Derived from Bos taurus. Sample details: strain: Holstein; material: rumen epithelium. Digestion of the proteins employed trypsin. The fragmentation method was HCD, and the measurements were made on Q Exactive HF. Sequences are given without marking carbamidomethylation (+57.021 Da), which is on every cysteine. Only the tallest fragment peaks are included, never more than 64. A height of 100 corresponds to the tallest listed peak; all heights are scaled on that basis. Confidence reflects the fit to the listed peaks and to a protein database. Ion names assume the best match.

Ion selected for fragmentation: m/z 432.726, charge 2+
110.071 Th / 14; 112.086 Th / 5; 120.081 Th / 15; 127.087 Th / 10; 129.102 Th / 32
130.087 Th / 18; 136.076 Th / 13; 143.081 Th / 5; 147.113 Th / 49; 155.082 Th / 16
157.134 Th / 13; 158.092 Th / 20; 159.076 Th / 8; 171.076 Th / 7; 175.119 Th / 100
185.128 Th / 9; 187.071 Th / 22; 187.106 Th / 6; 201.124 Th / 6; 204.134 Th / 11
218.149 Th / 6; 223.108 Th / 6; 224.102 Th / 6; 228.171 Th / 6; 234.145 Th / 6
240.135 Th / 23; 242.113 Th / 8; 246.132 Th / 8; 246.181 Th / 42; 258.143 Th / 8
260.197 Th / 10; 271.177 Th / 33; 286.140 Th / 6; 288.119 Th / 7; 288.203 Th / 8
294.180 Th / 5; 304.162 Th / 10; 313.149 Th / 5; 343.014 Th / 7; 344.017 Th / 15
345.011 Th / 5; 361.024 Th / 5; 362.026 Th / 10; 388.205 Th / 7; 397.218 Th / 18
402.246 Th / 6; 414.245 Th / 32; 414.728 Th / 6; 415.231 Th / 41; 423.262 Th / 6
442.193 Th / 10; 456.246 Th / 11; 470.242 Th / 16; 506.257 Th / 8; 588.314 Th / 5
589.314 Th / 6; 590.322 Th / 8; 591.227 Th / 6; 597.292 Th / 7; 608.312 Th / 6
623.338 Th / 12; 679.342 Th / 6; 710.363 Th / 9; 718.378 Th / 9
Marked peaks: 147.113: y1 +K, 260.197: y2 +L, 423.262: y3 +Y, 623.338: y5 +AE, 710.363: y6 +S, 155.082: b2 +[+26.0157]-AG, 242.113: b3 +S, 313.149: b4 +A, 442.193: b5 +E, 129.102: y1-18, 130.087: y1-17, 224.102: b3-18, 127.087: a2, 288.119: internal SAE, 136.076: immonium Y
Possible peptides:
- [+26.0157]-AGSAEYLK (prob. 85%)
Mods: an acetaldehyde adduct on the N-terminus
Calculated monoisotopic mass: 863.4389 Da
Cleavages seen: 6 of 7
Protein: Lactadherin (MFGE8, Q95114)
Residues: 188-195
Species: Bos taurus
Measured neutral mass: 863.437 Da
Order taken from the database: A1-G2